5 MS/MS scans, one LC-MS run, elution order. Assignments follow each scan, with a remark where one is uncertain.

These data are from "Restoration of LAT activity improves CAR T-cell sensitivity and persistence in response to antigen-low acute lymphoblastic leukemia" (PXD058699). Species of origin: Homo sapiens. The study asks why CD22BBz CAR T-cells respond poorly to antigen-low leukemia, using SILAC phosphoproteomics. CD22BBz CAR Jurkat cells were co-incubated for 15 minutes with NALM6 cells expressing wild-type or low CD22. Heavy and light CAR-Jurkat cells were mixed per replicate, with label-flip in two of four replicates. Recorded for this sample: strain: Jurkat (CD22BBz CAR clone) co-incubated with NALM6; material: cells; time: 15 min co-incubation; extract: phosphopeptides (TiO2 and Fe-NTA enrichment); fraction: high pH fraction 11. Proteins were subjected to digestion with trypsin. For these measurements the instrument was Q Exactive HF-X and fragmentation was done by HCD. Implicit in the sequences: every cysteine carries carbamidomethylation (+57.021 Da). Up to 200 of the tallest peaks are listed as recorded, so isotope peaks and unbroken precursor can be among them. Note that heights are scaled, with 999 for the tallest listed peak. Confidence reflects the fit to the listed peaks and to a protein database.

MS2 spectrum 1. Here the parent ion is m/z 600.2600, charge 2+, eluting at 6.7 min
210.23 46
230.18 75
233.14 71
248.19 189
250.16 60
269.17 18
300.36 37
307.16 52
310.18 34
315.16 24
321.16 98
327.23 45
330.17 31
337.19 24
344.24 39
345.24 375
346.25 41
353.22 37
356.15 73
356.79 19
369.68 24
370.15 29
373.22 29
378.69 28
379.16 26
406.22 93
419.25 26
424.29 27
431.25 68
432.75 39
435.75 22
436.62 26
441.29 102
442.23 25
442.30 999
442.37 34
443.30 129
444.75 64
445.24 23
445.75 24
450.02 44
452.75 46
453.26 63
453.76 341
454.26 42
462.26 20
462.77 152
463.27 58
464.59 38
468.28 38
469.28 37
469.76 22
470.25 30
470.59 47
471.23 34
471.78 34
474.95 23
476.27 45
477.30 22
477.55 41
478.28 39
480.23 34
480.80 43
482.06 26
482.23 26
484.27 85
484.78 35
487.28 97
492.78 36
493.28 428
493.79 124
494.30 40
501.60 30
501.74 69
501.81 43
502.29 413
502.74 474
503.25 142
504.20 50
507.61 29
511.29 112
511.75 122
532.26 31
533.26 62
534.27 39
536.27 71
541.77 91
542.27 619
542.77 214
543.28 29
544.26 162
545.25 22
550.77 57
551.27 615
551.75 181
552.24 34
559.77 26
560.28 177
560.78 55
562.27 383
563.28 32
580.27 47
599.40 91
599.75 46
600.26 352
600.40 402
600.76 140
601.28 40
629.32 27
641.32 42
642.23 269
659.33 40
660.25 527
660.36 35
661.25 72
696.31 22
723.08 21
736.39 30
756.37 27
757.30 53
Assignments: 248.19 = y2 +PK[Label:2H(4)], 345.24 = y3 +P, 442.30 = y4 +P, 250.16 = b2 +SR[Label:13C(6)], 337.19 = b3 +S, 504.20 = b4 +S[Phospho], 230.18 = y2-H2O, 327.23 = y3-H2O, 424.29 = y4-H2O, 233.14 = b2-NH3, 406.22 = b4-H3PO4, 660.25 = b6-H3PO4, 757.30 = b7-H3PO4, 379.16 = b7-H3PO4++, 551.27 = precursor-H3PO4++, 600.26 = precursor++, 346.25 = y3 isotope, 443.30 = y4 isotope, 600.76 = precursor++ isotope, 661.25 = b6-H3PO4 isotope
Possible peptides:
* SR[Label:13C(6)]SS[Phospho]SS[Phospho]PPPK[Label:2H(4)] (prob. 65%)
* SR[Label:13C(6)]SS[Phospho]S[Phospho]SPPPK[Label:2H(4)] (prob. 10%)
* SR[Label:13C(6)]SSS[Phospho]S[Phospho]PPPK[Label:2H(4)] (prob. 10%)
* SR[Label:13C(6)]S[Phospho]SSS[Phospho]PPPK[Label:2H(4)] (prob. 10%)
Protein: Serine/arginine repetitive matrix protein 2 (SRRM2, Q9UQ35) | Protein's organism: Homo sapiens

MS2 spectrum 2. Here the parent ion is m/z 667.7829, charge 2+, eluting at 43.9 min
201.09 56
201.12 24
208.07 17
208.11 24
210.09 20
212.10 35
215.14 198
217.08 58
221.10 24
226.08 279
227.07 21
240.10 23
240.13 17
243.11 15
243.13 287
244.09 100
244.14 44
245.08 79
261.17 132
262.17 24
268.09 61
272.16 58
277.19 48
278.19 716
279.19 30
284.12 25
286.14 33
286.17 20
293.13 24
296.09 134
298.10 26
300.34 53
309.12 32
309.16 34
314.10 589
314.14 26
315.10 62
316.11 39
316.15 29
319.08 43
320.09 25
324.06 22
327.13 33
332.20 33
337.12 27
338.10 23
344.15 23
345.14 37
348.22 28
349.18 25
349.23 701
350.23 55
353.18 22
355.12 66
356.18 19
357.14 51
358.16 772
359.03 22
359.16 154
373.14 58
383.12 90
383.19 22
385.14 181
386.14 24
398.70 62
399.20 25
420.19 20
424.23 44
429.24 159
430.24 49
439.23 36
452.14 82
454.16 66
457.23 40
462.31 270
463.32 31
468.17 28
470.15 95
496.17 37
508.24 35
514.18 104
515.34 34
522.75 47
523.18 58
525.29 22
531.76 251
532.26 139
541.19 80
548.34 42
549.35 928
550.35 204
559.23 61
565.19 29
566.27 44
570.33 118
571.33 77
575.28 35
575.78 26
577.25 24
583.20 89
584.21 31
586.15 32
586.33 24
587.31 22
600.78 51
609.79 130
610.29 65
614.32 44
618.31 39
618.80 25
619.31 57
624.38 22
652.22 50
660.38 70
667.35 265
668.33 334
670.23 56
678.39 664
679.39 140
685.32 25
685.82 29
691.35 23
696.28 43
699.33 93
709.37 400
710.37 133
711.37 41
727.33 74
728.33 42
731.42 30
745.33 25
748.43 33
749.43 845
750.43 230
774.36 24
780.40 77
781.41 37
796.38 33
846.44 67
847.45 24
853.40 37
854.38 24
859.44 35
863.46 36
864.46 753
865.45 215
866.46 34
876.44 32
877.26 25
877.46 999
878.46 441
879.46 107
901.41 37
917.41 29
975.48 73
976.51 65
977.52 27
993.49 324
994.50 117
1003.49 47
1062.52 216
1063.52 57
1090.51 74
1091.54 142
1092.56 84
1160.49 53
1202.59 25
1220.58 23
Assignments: 278.19 = y2 +PR[Label:13C(6)], 349.23 = y3 +A, 462.31 = y4 +L, 549.35 = y5 +S, 678.39 = y6 +E, 749.43 = y7 +A, 864.46 = y8 +D, 993.49 = y9 +E, 1160.49 = y10 +S[Phospho], 261.17 = y2-NH3, 332.20 = y3-NH3, 660.38 = y6-H2O, 731.42 = y7-H2O, 846.44 = y8-H2O, 975.48 = y9-H2O, 1062.52 = y10-H3PO4, 531.76 = y10-H3PO4++, 575.28 = y11-H3PO4++, 244.09 = b3-H3PO4, 324.06 = b3-H2O, 373.14 = b4-H3PO4, 201.09 = AE internal, 201.12 = SL internal, 217.08 = ES internal, 227.07 = ED-H2O internal, 245.08 = ED internal, 272.16 = SLA internal, 298.10 = EDA-H2O internal, 316.11 = EDA internal, 262.17 = y2-NH3 isotope, 279.19 = y2 isotope, 350.23 = y3 isotope, 463.32 = y4 isotope, 532.26 = y10-H3PO4++ isotope, 550.35 = y5 isotope, 575.78 = y11-H3PO4++ isotope, 679.39 = y6 isotope, 750.43 = y7 isotope, 847.45 = y8-H2O isotope, 865.45 = y8 isotope, 866.46 = y8 2nd isotope, 994.50 = y9 isotope, 1063.52 = y10-H3PO4 isotope
Possible peptides:
* SSS[Phospho]EDAESLAPR[Label:13C(6)] (prob. 99%)
Precursor error: +1.4 ppm | Matched intensity: 44% | Protein: La-related protein 7 (LARP7, Q4G0J3) | Protein's organism: Homo sapiens | Order not shown by the fragments: P11-R12

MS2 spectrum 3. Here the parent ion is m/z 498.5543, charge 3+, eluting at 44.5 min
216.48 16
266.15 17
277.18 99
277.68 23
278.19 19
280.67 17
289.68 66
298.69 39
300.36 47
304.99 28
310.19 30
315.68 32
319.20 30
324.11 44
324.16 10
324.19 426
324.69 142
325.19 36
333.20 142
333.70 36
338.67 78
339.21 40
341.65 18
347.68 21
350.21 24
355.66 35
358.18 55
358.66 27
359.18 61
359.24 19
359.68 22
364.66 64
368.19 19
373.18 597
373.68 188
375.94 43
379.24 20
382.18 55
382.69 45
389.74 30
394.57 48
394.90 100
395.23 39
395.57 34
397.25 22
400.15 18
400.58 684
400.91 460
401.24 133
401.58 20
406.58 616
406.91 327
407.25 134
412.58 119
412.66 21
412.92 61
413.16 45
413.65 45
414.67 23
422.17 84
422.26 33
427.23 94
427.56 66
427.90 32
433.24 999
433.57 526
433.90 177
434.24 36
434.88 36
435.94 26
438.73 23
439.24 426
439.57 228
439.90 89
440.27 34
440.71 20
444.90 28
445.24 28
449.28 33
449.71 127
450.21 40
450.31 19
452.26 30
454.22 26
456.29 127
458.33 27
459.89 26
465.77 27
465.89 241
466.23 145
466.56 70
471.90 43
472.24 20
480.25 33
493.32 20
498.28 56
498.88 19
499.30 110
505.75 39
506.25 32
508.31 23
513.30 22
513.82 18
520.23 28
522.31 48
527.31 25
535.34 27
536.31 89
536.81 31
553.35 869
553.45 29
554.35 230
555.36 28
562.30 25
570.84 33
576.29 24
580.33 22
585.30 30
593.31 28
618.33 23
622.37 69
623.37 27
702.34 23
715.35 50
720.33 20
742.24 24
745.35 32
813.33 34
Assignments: 359.24 = y3 +AIR, 456.29 = y4 +P, 553.35 = y5 +P, 277.18 = y5++, 438.73 = y7++ +RS[Phospho], 324.11 = b2 +RS[Phospho], 622.37 = y6-H3PO4, 702.34 = y6-H2O, 389.74 = y7-H3PO4++, 480.25 = y8-H3PO4++, 339.21 = b3-H3PO4, 520.23 = b4-H3PO4, 338.67 = b5-H3PO4++, 422.17 = b6-H3PO4++, 465.89 = precursor-H3PO4+++, 266.15 = PPA internal, 379.24 = PPAI internal, 277.68 = y5++ isotope, 466.23 = precursor-H3PO4+++ isotope, 466.56 = precursor-H3PO4+++ 2nd isotope, 554.35 = y5 isotope, 623.37 = y6-H3PO4 isotope
Possible peptides:
* RS[Phospho]LT[Phospho]RS[Phospho]PPAIR (prob. 98%)
Precursor error: +3.8 ppm | Matched intensity: 20% | Protein: Serine/arginine repetitive matrix protein 2 (SRRM2, Q9UQ35) | Protein's organism: Homo sapiens | Order not shown by the fragments: R1-S2, L3-T4, R5-S6, A9-R11

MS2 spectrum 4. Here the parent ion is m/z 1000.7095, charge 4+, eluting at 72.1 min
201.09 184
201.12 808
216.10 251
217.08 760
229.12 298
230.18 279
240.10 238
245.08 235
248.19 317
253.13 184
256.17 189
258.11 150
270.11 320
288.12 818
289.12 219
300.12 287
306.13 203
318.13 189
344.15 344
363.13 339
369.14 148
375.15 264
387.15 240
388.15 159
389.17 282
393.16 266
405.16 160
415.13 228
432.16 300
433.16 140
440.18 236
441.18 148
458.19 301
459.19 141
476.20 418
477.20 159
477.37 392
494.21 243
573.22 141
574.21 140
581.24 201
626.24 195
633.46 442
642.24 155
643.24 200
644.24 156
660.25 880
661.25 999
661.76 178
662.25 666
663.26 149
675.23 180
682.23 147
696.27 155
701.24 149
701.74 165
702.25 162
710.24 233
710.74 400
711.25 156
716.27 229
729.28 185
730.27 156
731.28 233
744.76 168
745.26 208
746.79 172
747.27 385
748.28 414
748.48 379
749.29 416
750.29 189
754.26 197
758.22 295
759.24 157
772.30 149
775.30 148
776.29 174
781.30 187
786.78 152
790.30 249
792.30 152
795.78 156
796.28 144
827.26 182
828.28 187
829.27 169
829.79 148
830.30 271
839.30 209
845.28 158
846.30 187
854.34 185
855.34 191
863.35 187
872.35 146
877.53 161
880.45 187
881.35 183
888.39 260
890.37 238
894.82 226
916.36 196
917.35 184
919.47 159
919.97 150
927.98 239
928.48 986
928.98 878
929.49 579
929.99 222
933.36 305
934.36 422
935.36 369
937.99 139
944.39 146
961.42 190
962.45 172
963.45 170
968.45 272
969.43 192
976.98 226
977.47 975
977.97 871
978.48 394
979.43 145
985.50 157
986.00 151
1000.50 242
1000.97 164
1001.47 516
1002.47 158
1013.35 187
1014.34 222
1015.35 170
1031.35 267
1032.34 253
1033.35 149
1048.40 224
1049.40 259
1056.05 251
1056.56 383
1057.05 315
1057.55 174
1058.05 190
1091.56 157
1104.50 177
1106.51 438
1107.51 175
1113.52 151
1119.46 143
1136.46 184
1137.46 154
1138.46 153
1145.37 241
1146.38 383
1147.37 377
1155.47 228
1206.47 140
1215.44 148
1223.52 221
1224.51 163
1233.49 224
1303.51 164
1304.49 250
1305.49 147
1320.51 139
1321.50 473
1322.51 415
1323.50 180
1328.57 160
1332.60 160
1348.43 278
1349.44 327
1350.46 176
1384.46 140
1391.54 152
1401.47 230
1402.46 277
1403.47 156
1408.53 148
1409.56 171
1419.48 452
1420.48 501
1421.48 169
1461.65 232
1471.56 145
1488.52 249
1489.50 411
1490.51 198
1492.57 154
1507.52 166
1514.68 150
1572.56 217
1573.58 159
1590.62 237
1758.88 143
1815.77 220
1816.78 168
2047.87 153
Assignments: 248.19 = y2 +PK[Label:2H(4)], 477.37 = y4 +PK[Label:2H(4)], 633.46 = y6 +GV, 976.98 = y18++, 229.12 = b2 +DL, 344.15 = b3 +D, 716.27 = b6 +ENE, 944.39 = b8 +VE, 1106.51 = b9 +R[Label:13C(6)], 1332.60 = b11 +PE, 1461.65 = b12 +E, 888.39 = b15++ +ENA, 2047.87 = b18 +SAN, 1233.49 = b22++, 230.18 = y2-H2O, 927.98 = y18-H3PO4++, 201.12 = a2, 1107.51 = b9 isotope
Possible peptides:
* DLDENEVER[Label:13C(6)]PEEENASANPPS[Phospho]GIEDETAENGVPK[Label:2H(4)]PK[Label:2H(4)] (prob. 60%)
* DLDENEVER[Label:13C(6)]PEEENASANPPSGIEDET[Phospho]AENGVPK[Label:2H(4)]PK[Label:2H(4)] (prob. 30%)
* anything else (prob. 10%)
Protein: Pre-mRNA 3'-end-processing factor FIP1 (FIP1L1, Q6UN15) | Protein's organism: Homo sapiens

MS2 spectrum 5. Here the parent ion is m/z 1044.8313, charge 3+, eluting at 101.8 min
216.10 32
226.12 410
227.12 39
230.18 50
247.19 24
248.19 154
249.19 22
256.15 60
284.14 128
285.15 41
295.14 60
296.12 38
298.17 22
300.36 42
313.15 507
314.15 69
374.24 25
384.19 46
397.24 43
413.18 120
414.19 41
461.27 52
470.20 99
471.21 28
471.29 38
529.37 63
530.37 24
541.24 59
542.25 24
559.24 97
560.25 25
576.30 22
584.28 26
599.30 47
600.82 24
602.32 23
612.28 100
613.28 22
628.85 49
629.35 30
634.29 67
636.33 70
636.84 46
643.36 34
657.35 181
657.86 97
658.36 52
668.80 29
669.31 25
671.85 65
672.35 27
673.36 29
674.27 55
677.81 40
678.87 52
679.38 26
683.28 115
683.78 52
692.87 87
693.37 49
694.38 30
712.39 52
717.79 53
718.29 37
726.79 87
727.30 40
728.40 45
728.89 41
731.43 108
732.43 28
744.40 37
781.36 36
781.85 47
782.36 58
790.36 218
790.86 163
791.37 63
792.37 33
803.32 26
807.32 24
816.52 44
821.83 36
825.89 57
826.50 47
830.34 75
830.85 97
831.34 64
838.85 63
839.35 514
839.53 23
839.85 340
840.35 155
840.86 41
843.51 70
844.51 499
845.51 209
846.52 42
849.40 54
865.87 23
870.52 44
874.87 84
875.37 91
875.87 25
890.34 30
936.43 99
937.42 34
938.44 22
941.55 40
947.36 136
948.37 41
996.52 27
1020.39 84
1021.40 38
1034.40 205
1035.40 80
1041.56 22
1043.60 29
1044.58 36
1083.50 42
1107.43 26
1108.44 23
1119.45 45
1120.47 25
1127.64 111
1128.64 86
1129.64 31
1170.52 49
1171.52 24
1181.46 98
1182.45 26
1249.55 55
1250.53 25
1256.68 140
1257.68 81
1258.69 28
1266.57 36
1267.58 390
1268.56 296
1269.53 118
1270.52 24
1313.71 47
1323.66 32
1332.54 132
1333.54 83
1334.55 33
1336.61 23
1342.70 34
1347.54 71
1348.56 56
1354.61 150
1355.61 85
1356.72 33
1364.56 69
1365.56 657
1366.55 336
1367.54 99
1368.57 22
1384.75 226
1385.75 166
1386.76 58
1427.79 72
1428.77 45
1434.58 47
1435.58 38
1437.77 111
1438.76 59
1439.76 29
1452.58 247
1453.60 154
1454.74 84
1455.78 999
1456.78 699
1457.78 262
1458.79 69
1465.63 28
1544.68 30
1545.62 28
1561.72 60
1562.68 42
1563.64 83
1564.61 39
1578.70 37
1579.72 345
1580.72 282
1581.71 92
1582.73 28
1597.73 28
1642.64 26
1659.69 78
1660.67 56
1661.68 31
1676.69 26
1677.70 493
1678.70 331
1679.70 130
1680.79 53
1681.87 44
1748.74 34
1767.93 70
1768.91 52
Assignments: 248.19 = y2 +PK[Label:2H(4)], 559.24 = y5 +SGS[Phospho], 674.27 = y6 +D, 803.32 = y7 +E, 890.34 = y8 +S, 947.36 = y9 +G, 1034.40 = y10 +S, 1181.46 = y11 +F, 1365.56 = y13 +PS, 683.28 = y13++, 1452.58 = y14 +S, 726.79 = y14++, 1677.70 = y16 +PQ, 839.35 = y16++, 1748.74 = y17 +A, 874.87 = y17++, 230.18 = b2 +K[Label:2H(4)]P, 529.37 = b5 +SLV, 731.43 = b7 +SD, 844.51 = b8 +L, 941.55 = b9 +P, 471.29 = b9++, 1127.64 = b10 +W, 1256.68 = b11 +E, 628.85 = b11++, 1313.71 = b12 +G, 657.35 = b12++, 1384.75 = b13 +A, 692.87 = b13++, 1455.78 = b14 +A, 728.40 = b14++, 1767.93 = b17 +PQS, 374.24 = y4-H3PO4, 461.27 = y5-H3PO4, 576.30 = y6-H3PO4, 849.40 = y9-H3PO4, 936.43 = y10-H3PO4, 1083.50 = y11-H3PO4, 1170.52 = y12-H3PO4, 1267.58 = y13-H3PO4, 1347.54 = y13-H2O, 634.29 = y13-H3PO4++, 1354.61 = y14-H3PO4, 1434.58 = y14-H2O, 677.81 = y14-H3PO4++, 717.79 = y14-H2O++, 1579.72 = y16-H3PO4, 1659.69 = y16-H2O, 1660.67 = y16-NH3, 790.36 = y16-H3PO4++, 830.34 = y16-H2O++, 830.85 = y16-NH3++, 825.89 = y17-H3PO4++, 865.87 = y17-H2O++, 1250.53 = y24-NH3++, 826.50 = b8-H2O, 1437.77 = b14-H2O, 1438.76 = b14-NH3, 816.52 = a8, 1427.79 = a14, 216.10 = QS internal, 226.12 = PQ internal, 256.15 = PW-CO internal, 284.14 = PW internal, 295.14 = PQS-H2O internal, 298.17 = PSL internal, 313.15 = PQS internal, 384.19 = APQS internal, 397.24 = PSLV internal, 413.18 = PWE internal, 470.20 = PWEG internal, 541.24 = PWEGA internal, 599.30 = PSLVSD internal, 612.28 = PWEGAA internal, 227.12 = PQ internal isotope, 249.19 = y2 isotope, 314.15 = PQS internal isotope, 414.19 = PWE internal isotope, 471.21 = PWEG internal isotope, 530.37 = b5 isotope, 542.25 = PWEGA internal isotope, 560.25 = y5 isotope, 613.28 = PWEGAA internal isotope, 657.86 = b12++ isotope, 658.36 = b12++ 2nd isotope, 683.78 = y13++ isotope, 693.37 = b13++ isotope, 718.29 = y14-H2O++ isotope, 727.30 = y14++ isotope, 728.89 = b14++ isotope, 732.43 = b7 isotope, 790.86 = y16-H3PO4++ isotope, 791.37 = y16-H3PO4++ 2nd isotope, 839.85 = y16++ isotope, 840.35 = y16++ 2nd isotope, 840.86 = y16++ 3rd isotope, 845.51 = b8 isotope, 846.52 = b8 2nd isotope, 875.37 = y17++ isotope, 875.87 = y17++ 2nd isotope, 937.42 = y10-H3PO4 isotope, 948.37 = y9 isotope, 1035.40 = y10 isotope, 1128.64 = b10 isotope, 1129.64 = b10 2nd isotope, 1171.52 = y12-H3PO4 isotope, 1257.68 = b11 isotope, 1258.69 = b11 2nd isotope, 1355.61 = y14-H3PO4 isotope, 1366.55 = y13 isotope, 1367.54 = y13 2nd isotope, 1385.75 = b13 isotope, 1386.76 = b13 2nd isotope, 1435.58 = y14-H2O isotope, 1439.76 = b14-NH3 isotope, 1453.60 = y14 isotope, 1456.78 = b14 isotope, 1457.78 = b14 2nd isotope, 1458.79 = b14 3rd isotope, 1580.72 = y16-H3PO4 isotope, 1661.68 = y16-NH3 isotope, 1678.70 = y16 isotope, 1679.70 = y16 2nd isotope
Possible peptides:
* K[Label:2H(4)]PSLVSDLPWEGAAPQSPSFSGSEDSGS[Phospho]PK[Label:2H(4)] (prob. 75%)
* K[Label:2H(4)]PSLVSDLPWEGAAPQSPSFSGSEDS[Phospho]GSPK[Label:2H(4)] (prob. 25%)
Protein: Beta-2-syntrophin (SNTB2, Q13425) | Protein's organism: Homo sapiens